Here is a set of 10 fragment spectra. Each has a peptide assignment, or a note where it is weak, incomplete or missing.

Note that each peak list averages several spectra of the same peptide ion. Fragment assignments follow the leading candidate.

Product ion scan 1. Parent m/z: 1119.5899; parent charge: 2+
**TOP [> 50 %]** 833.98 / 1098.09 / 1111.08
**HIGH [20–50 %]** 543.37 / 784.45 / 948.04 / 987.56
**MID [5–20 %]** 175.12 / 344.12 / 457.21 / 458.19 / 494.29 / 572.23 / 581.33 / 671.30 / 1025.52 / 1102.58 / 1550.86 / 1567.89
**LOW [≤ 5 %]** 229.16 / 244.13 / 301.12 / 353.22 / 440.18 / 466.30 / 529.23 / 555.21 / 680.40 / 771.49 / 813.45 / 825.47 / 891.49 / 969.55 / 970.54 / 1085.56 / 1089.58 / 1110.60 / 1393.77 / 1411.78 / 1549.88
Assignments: 175.12 y_1 | 344.12 b_3 | 353.22 int. PAAL | 440.18 b_4-NH3 | 457.21 b_4 | 458.19 int. NDID | 466.30 int. PAALI | 543.37 y_4 | 555.21 b_5-NH3 | 572.23 b_5 | 581.33 int. PAALID | 671.30 b_6 | 771.49 y_6 | 784.45 y_14²⁺ | 825.47 y_15-NH3²⁺ | 833.98 y_15²⁺ | 891.49 y_16²⁺ | 948.04 y_17²⁺ | 969.55 y_8-H2O | 970.54 y_8-NH3 | 987.56 y_8 | 1085.56 y_9-NH3 | 1111.08 precursor-NH3²⁺ | 1549.88 y_14-H2O | 1550.86 y_14-NH3 | 1567.89 y_14
Candidate: [+43.0058]-ANDIDVPAALIDSEIDVLRR - probable
Modifications: carbamylation on the N-terminus; Bonds covered: 8 of 19; Taxon: Escherichia coli; Order not shown by the fragments: A1-D3, P7-D12, S13-E14, I15-D16, V17-R19

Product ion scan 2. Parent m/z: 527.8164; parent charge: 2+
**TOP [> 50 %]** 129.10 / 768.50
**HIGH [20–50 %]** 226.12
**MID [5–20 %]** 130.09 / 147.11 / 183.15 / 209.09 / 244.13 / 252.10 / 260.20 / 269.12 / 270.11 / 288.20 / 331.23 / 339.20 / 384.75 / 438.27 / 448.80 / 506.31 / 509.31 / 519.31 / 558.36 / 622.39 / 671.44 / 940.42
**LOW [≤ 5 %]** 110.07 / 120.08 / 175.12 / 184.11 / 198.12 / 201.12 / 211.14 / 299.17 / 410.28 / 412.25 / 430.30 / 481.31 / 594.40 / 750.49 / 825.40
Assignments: 129.10 y_1-H2O | 130.09 y_1-NH3 | 147.11 y_1 | 260.20 y_2 | 269.12 b_2-H2O | 270.11 b_2-NH3 | 299.17 int. GAVA | 331.23 y_3 | 339.20 int. PLGA | 384.75 y_8²⁺ | 430.30 y_4 | 438.27 int. PLGAV | 448.80 y_9²⁺ | 509.31 int. PLGAVA | 519.31 precursor-NH3²⁺ | 558.36 y_6 | 671.44 y_7 | 768.50 y_8
Candidate: [+43.0058]-DKPLGAVALK - secure
Modifications: carbamylation on the N-terminus; Bonds covered: 8 of 9; Taxon: Escherichia coli; Order not shown by the fragments: G5-A6

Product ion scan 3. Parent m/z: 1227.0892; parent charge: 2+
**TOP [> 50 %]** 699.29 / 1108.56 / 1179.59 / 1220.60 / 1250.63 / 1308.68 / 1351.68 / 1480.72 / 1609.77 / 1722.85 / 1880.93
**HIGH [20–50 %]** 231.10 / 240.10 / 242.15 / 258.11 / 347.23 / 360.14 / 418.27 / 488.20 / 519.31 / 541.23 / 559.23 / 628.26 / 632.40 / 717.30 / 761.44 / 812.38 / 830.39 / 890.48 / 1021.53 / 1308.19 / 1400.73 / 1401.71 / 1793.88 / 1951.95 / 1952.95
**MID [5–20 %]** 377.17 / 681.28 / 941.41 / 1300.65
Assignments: 231.10 b_2 | 347.23 y_3 | 418.27 y_4 | 519.31 y_5 | 541.23 b_5-NH3 | 628.26 b_6-NH3 | 632.40 y_6 | 699.29 b_7-NH3 | 812.38 b_8-NH3 | 941.41 b_9-NH3
Candidate: TEQQASALEETAASM[+15.9949]EQLTATVK - uncertain; TEQQAASLEETAASM[+15.9949]EQLTATVK - outside chance
More than one sequence is compatible with the scan.

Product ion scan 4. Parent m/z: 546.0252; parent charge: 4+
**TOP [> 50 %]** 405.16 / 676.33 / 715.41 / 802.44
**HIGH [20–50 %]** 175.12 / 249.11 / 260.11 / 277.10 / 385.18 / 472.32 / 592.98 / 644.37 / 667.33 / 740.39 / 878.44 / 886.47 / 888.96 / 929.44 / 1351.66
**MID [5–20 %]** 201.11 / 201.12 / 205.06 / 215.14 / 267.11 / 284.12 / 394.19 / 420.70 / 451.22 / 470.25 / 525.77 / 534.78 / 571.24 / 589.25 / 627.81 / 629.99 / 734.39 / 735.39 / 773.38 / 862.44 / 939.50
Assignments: 175.12 y_1 | 201.12 int. SI | 249.11 a_2 | 260.11 int. MQ | 267.11 int. EH | 277.10 b_2 | 284.12 int. PAD | 405.16 b_3 | 451.22 y_13³⁺ | 470.25 y_9²⁺ | 472.32 y_4 | 525.77 y_10-H2O²⁺ | 534.78 y_10²⁺ | 571.24 b_5-H2O | 589.25 b_5 | 592.98 y_17³⁺ | 627.81 y_12²⁺ | 644.37 y_6 | 667.33 y_13-H2O²⁺ | 676.33 y_13²⁺ | 715.41 y_7 | 740.39 y_14²⁺ | 802.44 y_8 | 888.96 y_17²⁺ | 939.50 y_9 | 1351.66 y_13
Candidate: [+14.0157]-MMQPSIKPADEHSAGDIIAR - secure
Modifications: methylation on the N-terminus; Bonds covered: 13 of 19; Taxon: Escherichia coli; Order not shown by the fragments: M1-M2, P4-S5, A9-D10, G15-D16, I17-A19

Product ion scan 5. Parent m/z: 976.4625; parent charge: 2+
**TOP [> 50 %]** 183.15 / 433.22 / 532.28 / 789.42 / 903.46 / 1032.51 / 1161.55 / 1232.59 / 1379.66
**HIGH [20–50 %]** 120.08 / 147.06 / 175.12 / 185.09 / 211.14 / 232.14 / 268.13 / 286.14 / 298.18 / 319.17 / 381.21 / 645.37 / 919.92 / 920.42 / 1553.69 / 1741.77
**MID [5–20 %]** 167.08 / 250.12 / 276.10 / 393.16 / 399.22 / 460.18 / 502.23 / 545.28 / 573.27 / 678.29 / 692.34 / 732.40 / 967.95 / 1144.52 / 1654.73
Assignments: 120.08 imm. F | 167.08 int. PS-H2O | 175.12 y_1 | 183.15 a_2 | 185.09 int. PS | 211.14 b_2 | 232.14 y_2 | 268.13 int. PST-H2O | 276.10 int. TC[+71.0371] | 286.14 int. PST | 298.18 b_3 | 319.17 y_3 | 381.21 b_4-H2O | 393.16 int. C[+71.0371]FA | 399.22 b_4 | 433.22 y_4 | 460.18 int. PSTC[+71.0371] | 532.28 y_5 | 545.28 a_5 | 573.27 b_5 | 645.37 y_6 | 678.29 int. PSTC[+71.0371]FA | 732.40 y_7 | 789.42 y_8 | 903.46 y_9 | 919.92 y_17²⁺ | 920.42 b_8 | 967.95 precursor-NH3²⁺ | 1032.51 y_10 | 1144.52 y_11-NH3 | 1161.55 y_11 | 1232.59 y_12 | 1379.66 y_13 | 1553.69 y_14 | 1741.77 y_16
Candidate: LPSTC[+71.0371]FAEENGSIVNSGR - secure
Modifications: propionamide on C5; Bonds covered: 17 of 17; Taxon: Escherichia coli; Order not shown by the fragments: none

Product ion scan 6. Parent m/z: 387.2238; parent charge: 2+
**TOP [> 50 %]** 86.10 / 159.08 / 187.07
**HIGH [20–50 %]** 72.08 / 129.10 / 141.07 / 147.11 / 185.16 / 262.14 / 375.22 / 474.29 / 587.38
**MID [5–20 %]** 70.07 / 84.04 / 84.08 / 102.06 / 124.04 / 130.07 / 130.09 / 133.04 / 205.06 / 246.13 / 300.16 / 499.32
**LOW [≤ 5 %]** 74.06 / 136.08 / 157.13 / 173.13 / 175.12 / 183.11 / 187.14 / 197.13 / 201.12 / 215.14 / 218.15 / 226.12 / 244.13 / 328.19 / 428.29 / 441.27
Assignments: 72.08 imm. V | 84.04 imm. E-H2O | 84.08 imm. K-NH3 | 86.10 imm. L/I | 102.06 imm. E | 129.10 y_1-H2O | 130.09 y_1-NH3 | 147.11 y_1 | 159.08 a_2 | 187.07 b_2 | 244.13 y_2-H2O | 262.14 y_2 | 300.16 b_3 | 328.19 int. VLD | 375.22 y_3 | 441.27 int. LVLD | 474.29 y_4 | 587.38 y_5
Candidate: GELVLDK - secure
Modifications: none; Bonds covered: 5 of 6; Taxon: Escherichia coli; Order not shown by the fragments: G1-E2

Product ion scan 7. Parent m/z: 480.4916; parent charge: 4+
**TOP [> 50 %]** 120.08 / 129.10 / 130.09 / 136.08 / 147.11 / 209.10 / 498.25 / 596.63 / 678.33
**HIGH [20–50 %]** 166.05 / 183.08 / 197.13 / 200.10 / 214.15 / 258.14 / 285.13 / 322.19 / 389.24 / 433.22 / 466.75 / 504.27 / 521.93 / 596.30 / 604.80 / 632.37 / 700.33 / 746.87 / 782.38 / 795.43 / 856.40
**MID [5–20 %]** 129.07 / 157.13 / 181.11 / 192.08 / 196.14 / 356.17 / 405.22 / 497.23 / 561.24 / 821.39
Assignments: 120.08 imm. F | 129.10 y_1-H2O | 130.09 y_1-NH3 | 136.08 imm. Y | 147.11 y_1 | 181.11 int. AH-CO | 209.10 int. AH | 258.14 y_2-H2O | 285.13 int. HF | 322.19 int. IAH | 356.17 int. AHF | 389.24 y_3 | 466.75 y_7²⁺ | 498.25 y_11³⁺ | 504.27 y_4 | 521.93 y_12³⁺ | 561.24 int. HFFE | 604.80 y_9²⁺ | 632.37 y_5 | 678.33 y_10²⁺ | 746.87 y_11²⁺ | 782.38 y_12²⁺ | 795.43 y_6
Candidate: [+43.0058]-AQIAHFFEHYKDLEK - secure
Modifications: carbamylation on the N-terminus; Bonds covered: 10 of 14; Taxon: Escherichia coli; Order not shown by the fragments: A1-I3, F7-E8, L13-E14

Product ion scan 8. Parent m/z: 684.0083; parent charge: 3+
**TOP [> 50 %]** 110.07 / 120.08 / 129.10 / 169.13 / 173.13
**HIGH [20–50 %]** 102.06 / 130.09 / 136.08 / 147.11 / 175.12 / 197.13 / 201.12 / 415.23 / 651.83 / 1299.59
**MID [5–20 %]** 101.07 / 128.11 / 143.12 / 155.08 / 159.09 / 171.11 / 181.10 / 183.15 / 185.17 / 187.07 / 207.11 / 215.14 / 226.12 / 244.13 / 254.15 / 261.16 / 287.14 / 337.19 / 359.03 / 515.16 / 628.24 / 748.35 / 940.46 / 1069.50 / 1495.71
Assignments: 101.07 imm. Q | 102.06 imm. E | 120.08 imm. F | 173.13 a_2 | 201.12 b_2 | 254.15 int. PVG | 748.35 y_13²⁺ | 940.46 y_8 | 1069.50 y_9 | 1299.59 y_11 | 1495.71 y_13
Candidate: VTPVGTPVTEEDFLQPGNK with a sodium ion in place of a proton (+21.982 Da) (unlocalised) - probable
Taxon: Escherichia coli

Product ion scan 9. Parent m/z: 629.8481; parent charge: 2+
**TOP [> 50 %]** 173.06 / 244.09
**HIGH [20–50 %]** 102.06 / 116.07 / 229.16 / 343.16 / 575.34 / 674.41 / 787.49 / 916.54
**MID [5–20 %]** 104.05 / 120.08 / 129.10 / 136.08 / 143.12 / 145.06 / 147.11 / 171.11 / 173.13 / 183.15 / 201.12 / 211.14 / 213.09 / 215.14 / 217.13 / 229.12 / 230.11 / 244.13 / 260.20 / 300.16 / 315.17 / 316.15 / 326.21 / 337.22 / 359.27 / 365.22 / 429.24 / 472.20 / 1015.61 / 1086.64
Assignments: 102.06 imm. E | 129.10 y_1-H2O | 143.12 int. AV-CO | 145.06 a_1 | 147.11 y_1 | 171.11 int. AV | 173.06 b_1 | 201.12 int. VE-CO | 229.12 int. VE | 244.09 b_2 | 260.20 y_2 | 300.16 int. AVE | 315.17 a_3 | 316.15 int. VSE | 343.16 b_3 | 359.27 y_3 | 429.24 int. EIVS | 472.20 b_4 | 575.34 y_5 | 674.41 y_6 | 787.49 y_7 | 916.54 y_8 | 1015.61 y_9 | 1086.64 y_10
Candidate: [+43.0058]-EAVEIVSEVLK - secure
Modifications: carbamylation on the N-terminus; Bonds covered: 9 of 10; Taxon: Escherichia coli; Order not shown by the fragments: S7-E8

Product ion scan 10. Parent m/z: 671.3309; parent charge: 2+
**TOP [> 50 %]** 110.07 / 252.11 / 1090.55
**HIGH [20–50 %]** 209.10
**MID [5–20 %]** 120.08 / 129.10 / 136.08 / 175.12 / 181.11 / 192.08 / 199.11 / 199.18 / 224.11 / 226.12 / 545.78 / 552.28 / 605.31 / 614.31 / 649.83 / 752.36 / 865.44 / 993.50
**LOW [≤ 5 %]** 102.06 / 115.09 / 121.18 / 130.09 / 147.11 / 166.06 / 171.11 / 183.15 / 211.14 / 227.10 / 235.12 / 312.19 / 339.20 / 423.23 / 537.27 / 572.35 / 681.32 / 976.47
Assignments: 102.06 imm. E | 110.07 imm. H | 120.08 imm. F | 175.12 y_1 | 224.11 a_2 | 226.12 int. PQ | 235.12 int. HP | 252.11 b_2 | 339.20 int. PQL | 423.23 y_3 | 537.27 y_9-NH3²⁺ | 545.78 y_9²⁺ | 552.28 y_4 | 605.31 y_10-H2O²⁺ | 614.31 y_10²⁺ | 681.32 y_5 | 752.36 y_6 | 865.44 y_7 | 976.47 y_8-NH3 | 993.50 y_8 | 1090.55 y_9
Candidate: [+43.0058]-AHPQLAEEFTR - secure
Modifications: carbamylation on the N-terminus; Bonds covered: 9 of 10; Taxon: Escherichia coli; Order not shown by the fragments: F9-T10

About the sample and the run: Source species: Escherichia coli. Method used for fragmentation: HCD.